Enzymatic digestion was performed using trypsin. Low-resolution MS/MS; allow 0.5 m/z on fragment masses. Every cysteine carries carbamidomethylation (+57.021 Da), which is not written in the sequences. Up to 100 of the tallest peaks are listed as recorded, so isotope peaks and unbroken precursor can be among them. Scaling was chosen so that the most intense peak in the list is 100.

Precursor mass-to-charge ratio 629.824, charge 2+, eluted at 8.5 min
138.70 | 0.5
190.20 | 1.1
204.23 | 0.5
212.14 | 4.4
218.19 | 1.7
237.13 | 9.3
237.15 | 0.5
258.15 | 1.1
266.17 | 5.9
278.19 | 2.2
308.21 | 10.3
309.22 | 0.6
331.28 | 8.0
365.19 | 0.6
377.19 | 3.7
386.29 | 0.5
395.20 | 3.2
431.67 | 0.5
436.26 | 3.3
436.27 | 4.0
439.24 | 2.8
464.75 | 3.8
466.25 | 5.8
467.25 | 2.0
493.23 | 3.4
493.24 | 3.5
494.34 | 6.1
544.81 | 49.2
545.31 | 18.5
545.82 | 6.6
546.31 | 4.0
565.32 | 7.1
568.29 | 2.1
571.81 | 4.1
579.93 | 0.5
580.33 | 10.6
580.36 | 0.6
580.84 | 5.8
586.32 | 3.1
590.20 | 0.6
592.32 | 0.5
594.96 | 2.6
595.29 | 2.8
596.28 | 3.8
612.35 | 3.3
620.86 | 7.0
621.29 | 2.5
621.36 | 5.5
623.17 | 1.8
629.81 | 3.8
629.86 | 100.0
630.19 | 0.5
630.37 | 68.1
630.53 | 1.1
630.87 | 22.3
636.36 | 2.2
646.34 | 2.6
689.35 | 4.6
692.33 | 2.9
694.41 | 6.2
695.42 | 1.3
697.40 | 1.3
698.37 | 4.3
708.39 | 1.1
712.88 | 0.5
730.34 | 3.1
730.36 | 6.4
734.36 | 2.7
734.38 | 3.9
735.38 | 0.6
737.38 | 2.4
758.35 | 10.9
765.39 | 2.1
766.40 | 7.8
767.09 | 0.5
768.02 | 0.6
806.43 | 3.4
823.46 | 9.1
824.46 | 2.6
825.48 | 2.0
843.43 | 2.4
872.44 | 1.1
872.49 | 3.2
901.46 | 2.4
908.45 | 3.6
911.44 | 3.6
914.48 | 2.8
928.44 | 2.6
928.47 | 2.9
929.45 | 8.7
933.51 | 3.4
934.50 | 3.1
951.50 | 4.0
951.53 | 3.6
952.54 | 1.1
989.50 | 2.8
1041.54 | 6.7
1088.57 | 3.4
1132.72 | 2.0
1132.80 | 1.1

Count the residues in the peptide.
The peptide has 11 residues.

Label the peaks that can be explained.
218.19 y2 +AK | 331.28 y3 +L | 494.34 y4 +Y | 694.41 y6 +AE | 823.46 y7 +E | 951.50 y8 +Q | 1088.57 y9 +H | 544.81 y9^2 | 580.33 y10^2 +A | 308.21 b3 +VAH | 436.27 b4 +Q | 565.32 b5 +E | 636.36 b6 +A | 765.39 b7 +E | 928.47 b8 +Y | 1041.54 b9 +L | 806.43 y7-17 | 933.51 y8-18 | 911.44 b8-17 | 737.38 a7 | 620.86 prec-18^2 | 695.42 y6 isotope | 824.46 y7 isotope

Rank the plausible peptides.
VAHQEAEYLAK (secure, 99%)